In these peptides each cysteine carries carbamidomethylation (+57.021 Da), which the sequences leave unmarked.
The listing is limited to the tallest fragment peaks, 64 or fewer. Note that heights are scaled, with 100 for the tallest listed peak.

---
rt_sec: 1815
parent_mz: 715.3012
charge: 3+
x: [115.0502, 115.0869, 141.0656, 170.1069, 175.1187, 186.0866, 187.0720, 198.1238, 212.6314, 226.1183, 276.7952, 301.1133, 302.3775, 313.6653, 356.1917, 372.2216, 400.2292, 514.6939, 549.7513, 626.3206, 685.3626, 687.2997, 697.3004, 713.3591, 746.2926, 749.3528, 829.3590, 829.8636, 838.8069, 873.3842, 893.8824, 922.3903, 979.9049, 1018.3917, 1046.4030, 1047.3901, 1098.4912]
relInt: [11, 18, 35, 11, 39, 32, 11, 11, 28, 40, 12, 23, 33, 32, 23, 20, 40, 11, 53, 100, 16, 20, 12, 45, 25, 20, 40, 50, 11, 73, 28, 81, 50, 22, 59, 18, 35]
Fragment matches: 175.12 -> y1 +R, 400.23 -> y4 +GPA, 626.32 -> y6 +PE, 313.67 -> y6²⁺, 713.36 -> y7 +S, 873.38 -> y8 +C, 1098.49 -> y10 +PQ, 549.75 -> y10²⁺, 829.36 -> y15²⁺, 893.88 -> y16²⁺ +E, 922.39 -> y17²⁺ +G, 979.90 -> y18²⁺ +N[Deamidated], 115.05 -> b2 +GG, 186.09 -> b3 +A, 301.11 -> b4 +N[Deamidated], 514.69 -> b11-H2O²⁺, 187.07 -> internal-AN[Deamidated], 198.12 -> internal-PQ-CO, 226.12 -> internal-PQ, 829.86 -> y15²⁺+i
Likeliest peptide: GGAN[Deamidated]GECGRGEPQCSPEGPAR (prob. 0.40); or another sequence or form (prob. 0.60)
Neutral mass: 2142.882 Da

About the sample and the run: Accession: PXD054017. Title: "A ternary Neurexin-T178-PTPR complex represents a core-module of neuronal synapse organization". Species listed for the study: Mus musculus and Rattus norvegicus. Sample details: material: brain membrane fraction; treatment: none (input membranes); method: Q Exactive HF-X, HCD top25. Proteolytic enzyme: trypsin. Fragmentation used: HCD.